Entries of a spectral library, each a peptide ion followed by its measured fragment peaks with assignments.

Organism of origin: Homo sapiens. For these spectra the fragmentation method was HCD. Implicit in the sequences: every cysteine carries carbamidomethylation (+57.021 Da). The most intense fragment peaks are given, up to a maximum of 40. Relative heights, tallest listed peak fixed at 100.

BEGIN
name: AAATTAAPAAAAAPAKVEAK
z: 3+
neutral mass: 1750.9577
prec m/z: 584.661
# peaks
mass:127.087, ab:12
mass:129.102, ab:73, ann:y1-H2O
mass:130.086, ab:17, ann:y1-NH3
mass:136.076, ab:21
mass:143.081, ab:33, ann:b2
mass:145.097, ab:19
mass:147.113, ab:32, ann:y1
mass:155.081, ab:11
mass:169.097, ab:16
mass:173.092, ab:24
mass:175.119, ab:21
mass:178.053, ab:11
mass:185.092, ab:13
mass:198.087, ab:13
mass:210.025, ab:100
mass:213.087, ab:11
mass:214.118, ab:11, ann:b3
mass:218.149, ab:11, ann:y2
mass:226.154, ab:13
mass:240.134, ab:16, ann:int(AAP)
mass:244.165, ab:47
mass:256.129, ab:11
mass:262.139, ab:14
mass:272.171, ab:18
mass:311.170, ab:11, ann:int(AAPA)
mass:328.113, ab:21
mass:505.754, ab:36
mass:506.766, ab:32
mass:576.292, ab:12
mass:597.014, ab:13
mass:597.845, ab:39, ann:y13(2+)
mass:633.365, ab:10, ann:y14(2+)
mass:642.848, ab:11
mass:683.384, ab:30
mass:742.456, ab:31
mass:813.491, ab:17, ann:y8
mass:881.457, ab:15
mass:884.518, ab:20, ann:y9
mass:955.558, ab:14, ann:y10
mass:1194.683, ab:18, ann:y13
END
Estimated confidence: confident

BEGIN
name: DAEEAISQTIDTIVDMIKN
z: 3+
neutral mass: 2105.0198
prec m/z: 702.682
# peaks
mass:159.077, ab:82, ann:a2
mass:169.086, ab:24
mass:175.119, ab:21
mass:181.122, ab:21
mass:187.072, ab:69, ann:b2
mass:187.144, ab:34, ann:int(TI-CO)
mass:201.087, ab:26, ann:int(AE)
mass:201.124, ab:23, ann:int(IS)
mass:210.025, ab:25
mass:212.184, ab:20
mass:215.139, ab:27, ann:int(TI)
mass:216.098, ab:32, ann:int(SQ)
mass:242.185, ab:22, ann:int(IK)
mass:243.134, ab:25
mass:259.092, ab:21, ann:int(EE)
mass:261.155, ab:100, ann:y2
mass:288.253, ab:19
mass:299.136, ab:25
mass:312.155, ab:18, ann:int(TID-H2O)
mass:316.113, ab:52, ann:b3
mass:330.129, ab:41, ann:int(AEE)
mass:330.166, ab:20, ann:int(TID)
mass:346.141, ab:35, ann:int(VDM)
mass:374.239, ab:23, ann:y3
mass:412.220, ab:22
mass:445.155, ab:37, ann:b4
mass:459.226, ab:12, ann:int(IVDM)
mass:505.279, ab:24, ann:y4
mass:516.193, ab:96, ann:b5
mass:620.304, ab:63, ann:y5
mass:629.278, ab:62, ann:b6
mass:630.292, ab:22
mass:675.302, ab:23
mass:719.375, ab:92, ann:y6
mass:832.454, ab:25, ann:y7
mass:927.409, ab:30, ann:b9-H2O
mass:933.504, ab:29, ann:y8
mass:945.420, ab:12, ann:b9
mass:1031.519, ab:22, ann:y9-NH3
mass:1048.534, ab:61, ann:y9
END
Estimated confidence: confident

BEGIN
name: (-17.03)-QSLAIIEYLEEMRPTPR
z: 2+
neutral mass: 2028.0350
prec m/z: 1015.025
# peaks
mass:175.119, ab:11, ann:y1
mass:255.145, ab:14, ann:y2-NH3
mass:272.172, ab:16, ann:y2
mass:294.145, ab:11, ann:b3-H2O
mass:312.155, ab:36, ann:b3
mass:355.198, ab:15, ann:a4
mass:379.211, ab:17
mass:383.192, ab:96, ann:b4
mass:443.731, ab:20
mass:468.283, ab:22, ann:a5
mass:470.271, ab:55, ann:y4
mass:496.276, ab:73, ann:b5
mass:609.359, ab:46, ann:b6
mass:646.325, ab:58, ann:y10(2+)
mass:710.845, ab:9, ann:y11(2+)
mass:738.404, ab:26, ann:b7
mass:740.390, ab:8, ann:y6-NH3
mass:757.413, ab:34, ann:y6
mass:767.389, ab:9, ann:y12(2+)
mass:823.932, ab:10, ann:y13(2+)
mass:859.447, ab:9, ann:y14(2+)
mass:869.431, ab:11, ann:y7-NH3
mass:886.456, ab:19, ann:y7
mass:901.464, ab:19, ann:b8
mass:993.013, ab:100
mass:998.467, ab:20, ann:y8-NH3
mass:1000.000, ab:6
mass:1000.513, ab:9
mass:1006.015, ab:45, ann:prec-H2O(2+)
mass:1111.551, ab:18, ann:y9-NH3
mass:1274.623, ab:22, ann:y10-NH3
mass:1291.657, ab:8, ann:y10
mass:1360.664, ab:8
mass:1403.672, ab:31, ann:b12
mass:1420.689, ab:8, ann:y11
mass:1516.731, ab:23, ann:y12-NH3
mass:1517.776, ab:20
mass:1533.749, ab:7
mass:1559.771, ab:29, ann:b13
mass:1872.932, ab:10
END
Estimated confidence: confident